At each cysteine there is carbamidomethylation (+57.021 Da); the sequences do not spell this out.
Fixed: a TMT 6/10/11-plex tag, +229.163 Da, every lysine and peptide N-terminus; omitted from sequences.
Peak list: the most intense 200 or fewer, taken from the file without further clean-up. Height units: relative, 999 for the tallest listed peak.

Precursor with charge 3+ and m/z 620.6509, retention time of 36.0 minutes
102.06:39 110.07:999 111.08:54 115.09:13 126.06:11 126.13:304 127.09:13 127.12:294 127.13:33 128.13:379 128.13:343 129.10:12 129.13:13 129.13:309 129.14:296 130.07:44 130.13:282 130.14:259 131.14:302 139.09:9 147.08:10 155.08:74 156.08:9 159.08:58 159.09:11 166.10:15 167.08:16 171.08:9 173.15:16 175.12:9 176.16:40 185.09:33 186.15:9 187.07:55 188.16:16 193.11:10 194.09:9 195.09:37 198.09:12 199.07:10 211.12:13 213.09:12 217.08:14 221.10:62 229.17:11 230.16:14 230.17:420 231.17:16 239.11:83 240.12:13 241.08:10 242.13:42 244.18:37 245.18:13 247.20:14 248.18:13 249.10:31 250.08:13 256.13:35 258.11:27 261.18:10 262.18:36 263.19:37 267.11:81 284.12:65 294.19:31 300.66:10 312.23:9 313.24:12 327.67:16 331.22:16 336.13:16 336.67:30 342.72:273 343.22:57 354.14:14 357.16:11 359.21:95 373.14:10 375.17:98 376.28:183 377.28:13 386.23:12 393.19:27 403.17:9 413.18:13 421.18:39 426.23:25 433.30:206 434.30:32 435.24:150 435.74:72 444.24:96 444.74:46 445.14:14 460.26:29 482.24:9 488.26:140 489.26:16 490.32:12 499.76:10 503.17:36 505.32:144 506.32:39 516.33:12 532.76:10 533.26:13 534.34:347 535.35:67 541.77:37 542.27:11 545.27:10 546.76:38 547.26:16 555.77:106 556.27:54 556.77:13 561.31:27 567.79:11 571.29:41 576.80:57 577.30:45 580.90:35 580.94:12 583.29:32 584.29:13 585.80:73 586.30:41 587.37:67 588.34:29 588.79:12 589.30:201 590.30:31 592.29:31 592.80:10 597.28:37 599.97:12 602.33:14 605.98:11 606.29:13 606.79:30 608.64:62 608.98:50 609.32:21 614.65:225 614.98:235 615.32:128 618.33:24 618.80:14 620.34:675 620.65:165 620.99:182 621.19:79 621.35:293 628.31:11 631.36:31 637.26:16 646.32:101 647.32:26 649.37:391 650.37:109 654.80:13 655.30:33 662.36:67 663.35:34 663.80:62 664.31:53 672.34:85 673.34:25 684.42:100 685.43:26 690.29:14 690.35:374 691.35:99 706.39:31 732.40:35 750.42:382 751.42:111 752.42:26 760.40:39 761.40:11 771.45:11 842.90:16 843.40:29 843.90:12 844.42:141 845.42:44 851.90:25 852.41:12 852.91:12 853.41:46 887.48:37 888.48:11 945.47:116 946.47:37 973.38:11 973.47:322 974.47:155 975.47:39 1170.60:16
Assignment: EETTPGEHTDTGK
Estimated probability: 0.99
Mods: only the fixed ones | Calculated monoisotopic mass: 1858.9314 Da | Error: -0.3 ppm | Cleavages seen: 11 of 12 | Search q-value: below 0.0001 | Organism: Mus musculus | Observed mass: 1858.931 Da | Residues the ladder does not order: P5-G6
Assigned peaks:
  376.28 y1
  433.30 y2
  534.34 y3
  649.37 y4
  750.42 y5
  887.48 y6
  444.24 y6 2+
  1170.60 y9
  585.80 y9 2+
  359.21 b1
  488.26 b2
  589.30 b3
  690.35 b4
  844.42 b6
  973.47 b7
  555.77 b8 2+
  606.29 b9 2+
  663.80 b10 2+
  516.33 y3-H2O
  631.36 y4-H2O
  732.40 y5-H2O
  435.24 y6-H2O 2+
  499.76 y7-H2O 2+
  576.80 y9-H2O 2+
  571.29 b3-H2O
  672.34 b4-H2O
  546.76 b8-H2O 2+
  597.28 b9-H2O 2+
  654.80 b10-H2O 2+
  331.22 a1
  460.26 a2
  561.31 a3
  662.36 a4
  945.47 a7
  614.65 precursor-H2O 3+
  620.65 precursor 3+
  127.09 int PG-CO
  155.08 int PG
  159.08 int TG
  187.07 int GE
  199.07 int TD-H2O
  211.12 int HT-CO
  217.08 int TD
  221.10 int HT-H2O
  239.11 int HT
  249.10 int EH-H2O
  256.13 int TPG
  267.11 int EH
  284.12 int PGE
  336.13 int HTD-H2O
  354.14 int HTD
  421.18 int PGEH
  637.26 int PGEHTD
  102.06 Imm-E
  110.07 Imm-H
  230.17 whole tag
  126.13 reporter ion
  127.12 reporter ion
  127.13 reporter ion
  128.13 reporter ion
  128.13 reporter ion
  129.13 reporter ion
  129.13 reporter ion
  129.14 reporter ion
  130.13 reporter ion
  130.14 reporter ion
  131.14 reporter ion
  111.08 Imm-H iso1
  231.17 whole tag iso1
  240.12 int HT iso1
  377.28 y1 iso1
  434.30 y2 iso1
  435.74 y6-H2O 2+ iso1
  444.74 y6 2+ iso1
  489.26 b2 iso1
  535.35 y3 iso1
  547.26 b8-H2O 2+ iso1
  556.27 b8 2+ iso1
  556.77 b8 2+ iso2
  577.30 y9-H2O 2+ iso1
  586.30 y9 2+ iso1
  590.30 b3 iso1
  614.98 precursor-H2O 3+ iso1
  615.32 precursor-H2O 3+ iso2
  620.99 precursor 3+ iso1
  650.37 y4 iso1
  663.35 a4 iso1
  664.31 b10 2+ iso1
  673.34 b4-H2O iso1
  691.35 b4 iso1
  751.42 y5 iso1
  752.42 y5 iso2
  845.42 b6 iso1
  888.48 y6 iso1
  946.47 a7 iso1
  974.47 b7 iso1
  975.47 b7 iso2

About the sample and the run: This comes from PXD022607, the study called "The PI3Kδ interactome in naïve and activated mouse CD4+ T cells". Material from Mus musculus was analysed. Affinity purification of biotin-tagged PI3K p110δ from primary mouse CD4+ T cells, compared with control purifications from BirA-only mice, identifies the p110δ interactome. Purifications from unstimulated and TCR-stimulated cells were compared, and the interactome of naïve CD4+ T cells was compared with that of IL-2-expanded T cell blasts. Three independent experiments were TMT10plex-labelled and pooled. Sample details: material: CD4+ T cell blasts; extract: streptavidin affinity purification; mixed: p110δ-AviTag vs control pull-down, unstimulated vs TCR-stimulated. The protein sample was treated with trypsin for digestion. Instrument and fragmentation method: Q Exactive Plus, HCD.